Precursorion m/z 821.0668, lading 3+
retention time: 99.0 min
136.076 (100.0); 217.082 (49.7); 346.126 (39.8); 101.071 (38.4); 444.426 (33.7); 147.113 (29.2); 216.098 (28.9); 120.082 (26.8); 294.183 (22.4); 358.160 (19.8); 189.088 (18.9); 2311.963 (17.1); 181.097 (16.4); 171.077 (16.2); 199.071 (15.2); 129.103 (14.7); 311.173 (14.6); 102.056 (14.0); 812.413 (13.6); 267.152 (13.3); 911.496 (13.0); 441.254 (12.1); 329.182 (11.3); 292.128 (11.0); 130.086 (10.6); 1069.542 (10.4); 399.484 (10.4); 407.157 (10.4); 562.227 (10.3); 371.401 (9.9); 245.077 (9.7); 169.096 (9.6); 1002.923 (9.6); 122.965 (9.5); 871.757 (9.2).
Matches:
* TDEINTLYQDAQSAVEELFFK, probable
Modified residues: none
Elemental formula: C110H165N25O39
Calculated monoisotopic mass: 2460.1697 Da
Matched intensity: 76%
Backbone bonds with an ion: 8 of 20
Neutral mass: 2460.179 Da
Assignments:
136.076 (100.0) <immonium Y>; 217.082 (49.7) <b2>; 346.126 (39.8) <b3>; 101.071 (38.4) <immonium Q>; 444.426 (33.7) <unassigned>; 147.113 (29.2) <y1>; 216.098 (28.9) <int(NT)>; 120.082 (26.8) <immonium F>; 294.183 (22.4) <y2>; 358.160 (19.8) <int(DEI)>; 189.088 (18.9) <a2>; 2311.963 (17.1) <unassigned>; 181.097 (16.4) <unassigned>; 171.077 (16.2) <unassigned>; 199.071 (15.2) <b2-H2O>; 129.103 (14.7) <y1-H2O>; 311.173 (14.6) <int(INT-H2O)>; 102.056 (14.0) <immonium E>; 812.413 (13.6) <y6>; 267.152 (13.3) <unassigned>; 911.496 (13.0) <y7>; 441.254 (12.1) <y3>; 329.182 (11.3) <int(INT)>; 292.128 (11.0) <int(YQ)>; 130.086 (10.6) <y1-NH3>; 1069.542 (10.4) <y9>; 399.484 (10.4) <unassigned>; 407.157 (10.4) <int(YQD)>; 562.227 (10.3) <unassigned>; 371.401 (9.9) <unassigned>; 245.077 (9.7) <int(DE)>; 169.096 (9.6) <unassigned>; 1002.923 (9.6) <unassigned>; 122.965 (9.5) <unassigned>; 871.757 (9.2) <unassigned>.

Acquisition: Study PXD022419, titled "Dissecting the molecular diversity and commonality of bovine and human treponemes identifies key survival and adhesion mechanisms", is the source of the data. Recorded for this sample: material: cell pellet. The protein sample was treated with trypsin for digestion. The instrument was Q Exactive.